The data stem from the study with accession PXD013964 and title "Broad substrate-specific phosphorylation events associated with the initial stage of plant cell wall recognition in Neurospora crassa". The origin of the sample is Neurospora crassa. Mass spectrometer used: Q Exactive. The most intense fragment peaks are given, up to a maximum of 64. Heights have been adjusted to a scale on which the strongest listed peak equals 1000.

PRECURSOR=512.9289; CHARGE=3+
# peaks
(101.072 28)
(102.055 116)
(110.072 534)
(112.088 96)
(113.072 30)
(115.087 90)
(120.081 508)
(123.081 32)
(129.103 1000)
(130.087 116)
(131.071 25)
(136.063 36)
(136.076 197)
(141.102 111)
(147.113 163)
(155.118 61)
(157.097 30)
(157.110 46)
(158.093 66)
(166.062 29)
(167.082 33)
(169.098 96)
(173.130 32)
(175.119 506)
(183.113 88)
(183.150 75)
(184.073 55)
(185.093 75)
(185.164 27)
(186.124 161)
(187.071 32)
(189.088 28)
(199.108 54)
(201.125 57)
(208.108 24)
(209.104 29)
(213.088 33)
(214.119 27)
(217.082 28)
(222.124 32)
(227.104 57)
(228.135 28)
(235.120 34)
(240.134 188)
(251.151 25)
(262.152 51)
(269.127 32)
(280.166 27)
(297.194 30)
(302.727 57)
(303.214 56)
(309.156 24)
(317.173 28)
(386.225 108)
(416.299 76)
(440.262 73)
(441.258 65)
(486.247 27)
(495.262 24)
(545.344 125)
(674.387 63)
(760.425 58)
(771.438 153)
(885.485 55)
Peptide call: EKS(ph)VKNPEELKR
Estimated confidence: 0.99
Not ruled out: none
PTMs: phosphorylation on S3 | Share of listed intensity explained: 26%
Annotated peaks: 102.055 a1; 112.088 R-NH3 immonium; 157.110 y1-H2O; 158.093 y1-NH3; 175.119 y1; 240.134 b2-H2O; 303.214 y2; 386.225 y6^2+; 416.299 y3; 545.344 y4; 674.387 y5; 771.438 y6; 885.485 y7